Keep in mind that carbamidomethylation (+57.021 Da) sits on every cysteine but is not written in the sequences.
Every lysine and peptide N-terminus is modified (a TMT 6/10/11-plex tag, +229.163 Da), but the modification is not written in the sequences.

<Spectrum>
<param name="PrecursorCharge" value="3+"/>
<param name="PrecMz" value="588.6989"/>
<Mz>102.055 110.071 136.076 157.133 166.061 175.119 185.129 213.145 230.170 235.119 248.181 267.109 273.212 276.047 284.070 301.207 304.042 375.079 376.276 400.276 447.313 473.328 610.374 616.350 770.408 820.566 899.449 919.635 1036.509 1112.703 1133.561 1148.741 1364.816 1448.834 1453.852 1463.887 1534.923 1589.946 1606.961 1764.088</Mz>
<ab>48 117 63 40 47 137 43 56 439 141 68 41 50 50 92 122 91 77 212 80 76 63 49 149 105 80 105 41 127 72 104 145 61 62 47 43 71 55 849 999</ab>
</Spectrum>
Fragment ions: cleaved tag (230.170), a1 (273.212), b1 (301.207), y1 (376.276), b2 (400.276), a3 (473.328), b4 (616.350), y3 (820.566), y4 (919.635), y6 (1148.741), y8 (1364.816), y9 (1463.887), precursor (1764.088)
Candidate: AVTDQTVSKK, 99%
Modifications: only the fixed ones
Monoisotopic mass: 1763.0761 Da
Error: -0.7 ppm
From protein: Coilin (COIL, P38432)

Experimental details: This sample is of Homo sapiens origin. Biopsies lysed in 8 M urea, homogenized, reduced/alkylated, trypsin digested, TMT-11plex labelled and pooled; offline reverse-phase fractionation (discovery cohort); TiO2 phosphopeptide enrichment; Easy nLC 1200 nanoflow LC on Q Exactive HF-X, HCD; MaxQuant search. Protease used: trypsin. Mass spectrometer: Q Exactive HF-X. The peak lists were processed by MaxQuant, which moves fragments of known charge to their 1+ m/z.